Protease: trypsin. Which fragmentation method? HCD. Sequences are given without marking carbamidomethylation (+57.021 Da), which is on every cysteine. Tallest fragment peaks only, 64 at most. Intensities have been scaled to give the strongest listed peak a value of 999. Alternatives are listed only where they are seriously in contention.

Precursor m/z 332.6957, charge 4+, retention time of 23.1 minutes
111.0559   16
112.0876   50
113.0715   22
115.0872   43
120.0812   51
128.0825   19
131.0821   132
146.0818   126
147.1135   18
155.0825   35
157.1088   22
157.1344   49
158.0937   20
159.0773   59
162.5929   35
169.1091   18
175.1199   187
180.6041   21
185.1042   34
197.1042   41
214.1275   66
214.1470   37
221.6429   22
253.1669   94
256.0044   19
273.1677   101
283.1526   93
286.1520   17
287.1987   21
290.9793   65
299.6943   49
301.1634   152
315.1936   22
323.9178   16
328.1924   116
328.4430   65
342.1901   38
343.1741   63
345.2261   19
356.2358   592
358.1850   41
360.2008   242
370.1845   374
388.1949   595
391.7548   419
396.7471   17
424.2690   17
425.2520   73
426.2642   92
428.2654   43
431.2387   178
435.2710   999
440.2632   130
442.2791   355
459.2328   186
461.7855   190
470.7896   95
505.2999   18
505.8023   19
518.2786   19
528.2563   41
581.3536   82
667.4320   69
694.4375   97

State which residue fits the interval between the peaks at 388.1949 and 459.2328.
The spacing of 71.0379 matches alanine (A), whose residue mass is 71.0371.

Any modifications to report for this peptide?
None.

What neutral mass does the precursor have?
The calculation (m/z − 1.00728) × 4 returns 1326.754 Da.

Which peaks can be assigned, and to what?
112.0876 = Imm-R-NH3, 131.0821 = internal SA-CO, 155.0825 = internal PG, 157.1088 = y1-H2O, 158.0937 = y1-NH3, 159.0773 = internal SA, 175.1199 = y1, 197.1042 = b2-NH3, 214.1275 = b2, 221.6429 = y4^2+, 273.1677 = a3, 283.1526 = b3-H2O, 299.6943 = y5^2+, 301.1634 = b3, 328.1924 = precursor-H2O^4+, 328.4430 = precursor-H2O^4+ 13C, 345.2261 = y3, 356.2358 = y6^2+, 360.2008 = a4, 370.1845 = b4-H2O, 388.1949 = b4, 391.7548 = y7^2+, 424.2690 = y4-H2O, 425.2520 = y4-NH3, 426.2642 = y8-H2O^2+, 428.2654 = internal SALR, 431.2387 = a5, 435.2710 = y8^2+, 442.2791 = y4, 459.2328 = b5, 461.7855 = y9-H2O^2+, 470.7896 = y9^2+, 505.2999 = y10-H2O^2+, 505.8023 = y10-H2O^2+ 13C, 528.2563 = b6-H2O, 581.3536 = y5-NH3, 694.4375 = y6-NH3

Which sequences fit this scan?
RGSSASALRPGLR 99%

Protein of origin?
Ly6/PLAUR domain-containing protein 1 (LYPD1, Q8N2G4), residues 114 to 126.

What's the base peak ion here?
It is y8^2+ at m/z 435.2710: the last 8 residues (SALRPGLR), charge 2+.